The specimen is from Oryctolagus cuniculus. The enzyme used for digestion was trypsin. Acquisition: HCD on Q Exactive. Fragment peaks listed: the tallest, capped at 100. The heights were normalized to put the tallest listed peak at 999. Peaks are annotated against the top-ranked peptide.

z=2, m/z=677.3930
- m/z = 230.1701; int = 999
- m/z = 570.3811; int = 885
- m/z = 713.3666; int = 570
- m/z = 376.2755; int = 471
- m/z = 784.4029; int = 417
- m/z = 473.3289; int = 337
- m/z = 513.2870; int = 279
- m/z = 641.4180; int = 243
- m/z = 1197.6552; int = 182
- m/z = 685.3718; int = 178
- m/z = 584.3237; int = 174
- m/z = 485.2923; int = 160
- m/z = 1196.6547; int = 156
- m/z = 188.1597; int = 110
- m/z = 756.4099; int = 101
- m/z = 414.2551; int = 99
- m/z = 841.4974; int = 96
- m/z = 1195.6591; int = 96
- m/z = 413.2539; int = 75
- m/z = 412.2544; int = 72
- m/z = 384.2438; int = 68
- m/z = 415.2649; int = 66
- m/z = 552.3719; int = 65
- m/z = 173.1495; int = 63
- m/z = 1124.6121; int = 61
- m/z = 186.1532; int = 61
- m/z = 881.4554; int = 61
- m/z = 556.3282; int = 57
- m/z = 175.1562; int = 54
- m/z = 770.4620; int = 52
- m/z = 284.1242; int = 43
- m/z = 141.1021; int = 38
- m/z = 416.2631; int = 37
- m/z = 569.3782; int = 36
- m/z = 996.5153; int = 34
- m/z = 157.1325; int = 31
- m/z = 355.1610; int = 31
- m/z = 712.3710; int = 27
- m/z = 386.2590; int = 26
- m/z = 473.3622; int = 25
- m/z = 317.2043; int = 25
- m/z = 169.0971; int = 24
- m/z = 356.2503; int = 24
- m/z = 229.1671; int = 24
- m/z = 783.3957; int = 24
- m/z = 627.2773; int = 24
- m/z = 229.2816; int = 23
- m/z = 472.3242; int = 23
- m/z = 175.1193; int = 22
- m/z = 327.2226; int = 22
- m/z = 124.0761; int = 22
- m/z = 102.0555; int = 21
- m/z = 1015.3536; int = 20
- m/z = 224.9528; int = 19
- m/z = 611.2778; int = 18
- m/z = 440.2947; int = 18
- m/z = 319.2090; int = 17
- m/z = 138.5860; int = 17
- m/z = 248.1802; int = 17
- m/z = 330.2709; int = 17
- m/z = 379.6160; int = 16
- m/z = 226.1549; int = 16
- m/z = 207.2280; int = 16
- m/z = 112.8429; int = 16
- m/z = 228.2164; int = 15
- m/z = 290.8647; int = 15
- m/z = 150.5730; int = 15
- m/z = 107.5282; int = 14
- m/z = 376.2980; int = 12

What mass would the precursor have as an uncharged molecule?
The calculation (m/z − 1.00728) × 2 returns 1352.771 Da.

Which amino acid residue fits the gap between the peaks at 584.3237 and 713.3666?
It works out to 129.0429, which fits glutamate (E) (residue mass 129.0426).

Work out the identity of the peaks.
376.2755 = y1 +K[TMT6plex]; 473.3289 = y2 +P; 570.3811 = y3 +P; 641.4180 = y4 +A; 770.4620 = y5 +E; 841.4974 = y6 +A; 327.2226 = b1 +[TMT6plex]-P; 384.2438 = b2 +G; 513.2870 = b3 +E; 584.3237 = b4 +A; 713.3666 = b5 +E; 784.4029 = b6 +A; 881.4554 = b7 +P; 552.3719 = y3-H2O; 356.2503 = a2; 485.2923 = a3; 556.3282 = a4; 685.3718 = a5; 756.4099 = a6; 141.1021 = internal AP-CO; 169.0971 = internal AP; 102.0555 = Imm-E; 230.1701 = tag ion

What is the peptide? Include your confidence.
  [TMT6plex]-PGEAEAPPK[TMT6plex] - 99%